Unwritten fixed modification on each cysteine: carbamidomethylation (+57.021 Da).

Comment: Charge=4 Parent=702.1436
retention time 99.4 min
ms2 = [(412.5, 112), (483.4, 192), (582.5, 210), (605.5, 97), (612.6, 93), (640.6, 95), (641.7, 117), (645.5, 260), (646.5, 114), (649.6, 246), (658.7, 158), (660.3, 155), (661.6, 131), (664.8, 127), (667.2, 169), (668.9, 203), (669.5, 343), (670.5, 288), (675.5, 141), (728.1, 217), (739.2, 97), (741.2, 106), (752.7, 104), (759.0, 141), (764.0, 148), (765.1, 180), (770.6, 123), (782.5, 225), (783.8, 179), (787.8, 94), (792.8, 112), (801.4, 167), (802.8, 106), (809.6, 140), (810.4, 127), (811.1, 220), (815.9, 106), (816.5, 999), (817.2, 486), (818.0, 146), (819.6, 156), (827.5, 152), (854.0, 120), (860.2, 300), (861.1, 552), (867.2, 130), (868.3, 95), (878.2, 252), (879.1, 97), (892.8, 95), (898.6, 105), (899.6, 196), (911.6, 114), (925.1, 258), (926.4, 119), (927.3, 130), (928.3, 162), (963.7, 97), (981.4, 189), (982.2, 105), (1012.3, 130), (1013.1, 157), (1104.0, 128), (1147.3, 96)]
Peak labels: y3+ 412.5; y4+ 483.4; y5+ 582.5; y6+ 669.5; y7+ 782.5; y13++ 801.4; y20+++ or a7+ 816.5; b13++ 819.6; b7-NH3+ 827.5; y8+ 911.6; y15++ 925.1
Possible sequences:
1. LLK(+4.03)PECVLDK(+4.03)SWCQEELSVAVK(+4.03)R(+6.02) (0.99)
Modified residues: a SILAC label on K3, a SILAC label on K10, a SILAC label on K22 and a heavy SILAC label on R23 | Elemental formula: C116[13C]6H191[2H]12N33O37S2 | Precursor mass error: +1.4 ppm | Matched intensity: 26% | Source protein: Stalled ribosome sensor GCN1 (GCN1, Q92616) | Taxon: Homo sapiens | Observed mass: 2804.545 Da | Order not fixed by the main ion series: L1-L8, D9-K10, S11-C13, Q14-E15, V21-R23

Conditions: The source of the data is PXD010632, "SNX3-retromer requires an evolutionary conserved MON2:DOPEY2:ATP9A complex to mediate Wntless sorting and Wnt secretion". The biological material was derived from Homo sapiens. The peptides come from proteins digested with trypsin. The spectra come from LTQ Orbitrap Velos, and fragmentation was by CID. Low-resolution MS/MS; allow 0.5 m/z on fragment masses.